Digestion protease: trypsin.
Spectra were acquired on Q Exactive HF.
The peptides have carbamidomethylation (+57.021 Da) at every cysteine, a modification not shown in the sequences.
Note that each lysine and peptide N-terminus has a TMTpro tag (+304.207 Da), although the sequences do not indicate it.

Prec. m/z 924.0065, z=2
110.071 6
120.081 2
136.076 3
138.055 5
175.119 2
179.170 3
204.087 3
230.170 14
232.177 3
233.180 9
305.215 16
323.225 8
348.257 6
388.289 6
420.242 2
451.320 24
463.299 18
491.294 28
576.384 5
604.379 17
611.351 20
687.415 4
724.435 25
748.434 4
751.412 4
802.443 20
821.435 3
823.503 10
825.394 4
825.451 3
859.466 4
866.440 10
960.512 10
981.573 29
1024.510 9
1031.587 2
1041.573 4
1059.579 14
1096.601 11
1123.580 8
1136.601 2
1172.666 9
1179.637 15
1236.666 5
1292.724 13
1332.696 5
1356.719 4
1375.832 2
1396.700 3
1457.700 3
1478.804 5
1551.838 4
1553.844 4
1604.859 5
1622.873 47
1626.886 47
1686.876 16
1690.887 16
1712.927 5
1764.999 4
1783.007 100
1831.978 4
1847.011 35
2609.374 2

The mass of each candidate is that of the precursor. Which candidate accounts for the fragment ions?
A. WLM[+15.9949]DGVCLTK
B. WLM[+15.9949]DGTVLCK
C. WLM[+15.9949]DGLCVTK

Candidate B. For the b and y ions, the match counts are 9 for A, 15 for B and 9 for C.

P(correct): 0.99
Peak labels: 305.215: cleaved tag; 451.320: y1; 463.299: a1; 491.294: b1; 576.384: a2; 604.379: b2; 611.351: y2; 687.415: b3-CH4SO; 724.435: y3; 751.412: b3; 802.443: b4-CH4SO; 823.503: y4; 859.466: b5-CH4SO; 866.440: b4; 960.512: b6-CH4SO; 981.573: y6; 1024.510: b6; 1059.579: b7-CH4SO; 1096.601: y7; 1123.580: b7; 1172.666: b8-CH4SO; 1179.637: y8-CH4SO; 1236.666: b8; 1292.724: y9-CH4SO; 1332.696: b9-CH4SO; 1356.719: y9; 1396.700: b9; 1847.011: parent